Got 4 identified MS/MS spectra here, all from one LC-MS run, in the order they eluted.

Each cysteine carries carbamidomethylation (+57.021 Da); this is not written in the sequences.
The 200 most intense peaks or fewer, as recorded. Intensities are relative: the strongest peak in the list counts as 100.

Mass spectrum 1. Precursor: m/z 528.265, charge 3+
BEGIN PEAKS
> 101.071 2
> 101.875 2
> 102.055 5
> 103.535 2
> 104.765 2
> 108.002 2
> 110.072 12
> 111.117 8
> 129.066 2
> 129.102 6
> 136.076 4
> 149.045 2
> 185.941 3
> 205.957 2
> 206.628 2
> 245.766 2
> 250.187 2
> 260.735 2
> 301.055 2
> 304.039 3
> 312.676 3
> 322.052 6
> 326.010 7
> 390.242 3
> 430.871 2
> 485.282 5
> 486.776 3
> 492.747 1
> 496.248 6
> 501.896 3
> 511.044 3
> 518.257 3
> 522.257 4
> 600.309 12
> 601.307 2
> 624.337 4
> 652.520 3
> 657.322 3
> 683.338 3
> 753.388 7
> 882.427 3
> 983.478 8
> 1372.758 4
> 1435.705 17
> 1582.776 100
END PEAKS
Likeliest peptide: RSLQDTEEKSRSF
Estimated probability: 99%
Bonds covered: 6 of 12 | Organism: Homo sapiens
Peaks accounted for: immonium Q at 101.071, immonium E at 102.055, y5^2 at 312.676, b4 at 485.282, y4 at 496.248, parent-H2O^3 at 522.257, b5 at 600.309, b5 M+1 at 601.307, b11-NH3^2 at 657.322, y6 at 753.388, y7 at 882.427, y8 at 983.478, parent at 1582.776

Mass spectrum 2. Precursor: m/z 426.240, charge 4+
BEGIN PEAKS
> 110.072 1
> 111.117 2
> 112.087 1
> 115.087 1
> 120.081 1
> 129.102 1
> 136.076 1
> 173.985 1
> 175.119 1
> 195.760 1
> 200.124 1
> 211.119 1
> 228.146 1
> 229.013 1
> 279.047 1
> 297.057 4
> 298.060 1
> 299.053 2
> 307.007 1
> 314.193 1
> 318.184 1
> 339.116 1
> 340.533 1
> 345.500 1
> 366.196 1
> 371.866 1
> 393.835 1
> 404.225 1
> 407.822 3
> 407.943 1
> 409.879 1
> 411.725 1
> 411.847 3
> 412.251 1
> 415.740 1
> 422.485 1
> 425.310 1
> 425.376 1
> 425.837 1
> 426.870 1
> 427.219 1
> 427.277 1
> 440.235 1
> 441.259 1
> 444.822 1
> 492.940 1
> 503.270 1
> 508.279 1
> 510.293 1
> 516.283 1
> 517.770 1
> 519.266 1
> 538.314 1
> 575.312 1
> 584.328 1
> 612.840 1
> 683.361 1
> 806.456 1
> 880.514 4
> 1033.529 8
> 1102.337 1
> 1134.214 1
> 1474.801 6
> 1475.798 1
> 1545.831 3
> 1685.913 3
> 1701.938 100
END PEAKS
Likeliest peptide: ARAYGFRGPGPQLRR
Estimated probability: 90%
Bonds covered: 6 of 14 | Organism: Homo sapiens
Peaks accounted for: immonium R-NH3 at 112.087, immonium F at 120.081, immonium Y at 136.076, y1 at 175.119, b2-NH3 at 211.119, b2 at 228.146, y2-NH3 at 314.193, b7^2 at 411.725, y7^2 at 412.251, b8^2 at 440.235, y9-NH3^2 at 510.293, b5 at 519.266, y7-NH3 at 806.456, y8 at 880.514, b10 at 1033.529, y13 at 1474.801, y13 M+1 at 1475.798, parent at 1701.938

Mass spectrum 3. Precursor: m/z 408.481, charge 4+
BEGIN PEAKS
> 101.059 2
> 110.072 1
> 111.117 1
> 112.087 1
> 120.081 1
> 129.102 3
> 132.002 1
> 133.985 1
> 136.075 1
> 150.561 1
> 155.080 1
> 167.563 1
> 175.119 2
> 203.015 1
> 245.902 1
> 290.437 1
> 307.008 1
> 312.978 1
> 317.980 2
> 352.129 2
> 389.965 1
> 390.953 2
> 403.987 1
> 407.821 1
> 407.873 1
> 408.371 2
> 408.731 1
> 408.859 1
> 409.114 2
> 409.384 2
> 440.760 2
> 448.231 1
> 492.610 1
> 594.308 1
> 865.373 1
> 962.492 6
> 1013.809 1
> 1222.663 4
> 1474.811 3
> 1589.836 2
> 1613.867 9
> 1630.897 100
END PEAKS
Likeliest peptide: RAYGFRGPGPQLRR
Estimated probability: 90%
Bonds covered: 6 of 13 | Organism: Homo sapiens
Peaks accounted for: immonium R-NH3 at 112.087, immonium F at 120.081, immonium Y at 136.075, y1 at 175.119, y8^2 at 440.760, b4 at 448.231, b11^2 at 594.308, b9 at 962.492, y13 at 1474.811, parent at 1630.897

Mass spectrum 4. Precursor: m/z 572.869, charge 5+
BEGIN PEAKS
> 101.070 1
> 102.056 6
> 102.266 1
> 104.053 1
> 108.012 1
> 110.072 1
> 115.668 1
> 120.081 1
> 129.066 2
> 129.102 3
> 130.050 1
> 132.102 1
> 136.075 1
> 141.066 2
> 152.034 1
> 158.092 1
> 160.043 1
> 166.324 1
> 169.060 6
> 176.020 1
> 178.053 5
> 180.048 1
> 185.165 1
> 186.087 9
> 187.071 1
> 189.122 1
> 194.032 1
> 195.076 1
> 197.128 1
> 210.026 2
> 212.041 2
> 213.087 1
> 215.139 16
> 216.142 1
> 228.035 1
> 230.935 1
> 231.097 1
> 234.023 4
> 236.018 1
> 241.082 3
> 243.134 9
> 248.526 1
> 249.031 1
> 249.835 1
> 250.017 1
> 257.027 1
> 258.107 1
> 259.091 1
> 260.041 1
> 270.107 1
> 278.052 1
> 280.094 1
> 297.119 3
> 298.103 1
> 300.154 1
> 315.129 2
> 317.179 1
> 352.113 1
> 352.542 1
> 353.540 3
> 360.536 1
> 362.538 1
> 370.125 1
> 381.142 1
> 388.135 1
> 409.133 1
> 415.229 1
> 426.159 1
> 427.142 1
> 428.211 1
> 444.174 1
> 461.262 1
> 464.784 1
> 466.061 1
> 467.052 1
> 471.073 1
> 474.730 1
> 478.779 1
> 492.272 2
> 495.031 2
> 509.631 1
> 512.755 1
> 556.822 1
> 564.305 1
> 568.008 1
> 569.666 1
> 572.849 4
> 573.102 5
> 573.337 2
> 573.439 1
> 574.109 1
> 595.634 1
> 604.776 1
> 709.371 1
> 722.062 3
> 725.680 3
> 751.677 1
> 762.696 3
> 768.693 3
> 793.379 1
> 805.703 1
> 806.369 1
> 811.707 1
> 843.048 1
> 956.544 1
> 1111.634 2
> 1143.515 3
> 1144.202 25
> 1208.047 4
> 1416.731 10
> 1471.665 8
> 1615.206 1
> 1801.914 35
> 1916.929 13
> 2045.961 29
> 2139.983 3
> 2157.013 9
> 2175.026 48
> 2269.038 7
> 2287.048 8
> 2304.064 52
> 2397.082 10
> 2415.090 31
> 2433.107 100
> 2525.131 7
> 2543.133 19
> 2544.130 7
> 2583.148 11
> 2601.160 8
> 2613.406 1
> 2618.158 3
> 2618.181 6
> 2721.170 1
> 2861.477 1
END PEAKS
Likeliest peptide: LEGQEEEEDNRDSSMKLSFRARAY
Estimated probability: 90%
Bonds covered: 11 of 23 | Organism: Homo sapiens
Peaks accounted for: immonium Q at 101.070, immonium E at 102.056, immonium M at 104.053, immonium F at 120.081, immonium Y at 136.075, int GQ-CO at 158.092, int EG-H2O at 169.060, int GQ at 186.087, int EG at 187.071, a2 at 215.139, a2 M+1 at 216.142, int EE-CO at 231.097, int EE-H2O at 241.082, b2 at 243.134, int QE at 258.107, int EE at 259.091, int EGQ-H2O at 297.119, b3 at 300.154, int EGQ at 315.129, int EEE-H2O at 370.125, int EEE at 388.135, b4 at 428.211, int EGQE at 444.174, y8^2 at 492.272, y18^3 at 725.680, y19^3 at 768.693, y20^3 at 811.707, y9 at 1111.634, y19-H2O^2 at 1143.515, y20-H2O^2 at 1208.047, y12 at 1416.731, y15 at 1801.914, y16 at 1916.929, y17 at 2045.961, y18-H2O at 2157.013, y18 at 2175.026, y19-NH3 at 2287.048, y19 at 2304.064, y20-H2O at 2415.090, y20 at 2433.107, y21-H2O at 2543.133, y21-H2O M+1 at 2544.130, y22-NH3 at 2601.160, y22 at 2618.181

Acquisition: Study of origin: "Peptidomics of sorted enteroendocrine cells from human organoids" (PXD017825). Organism of origin: Homo sapiens. Sample details: strain: hGLU-Venus ileal organoid line; material: FACS-sorted cells from ileal organoids; genotype: Venus knock-in at proglucagon locus; extract: peptide extract (acetonitrile precipitation, SPE, reduced and alkylated). The analysis was done without digesting the sample with a protease. MS used: Q Exactive.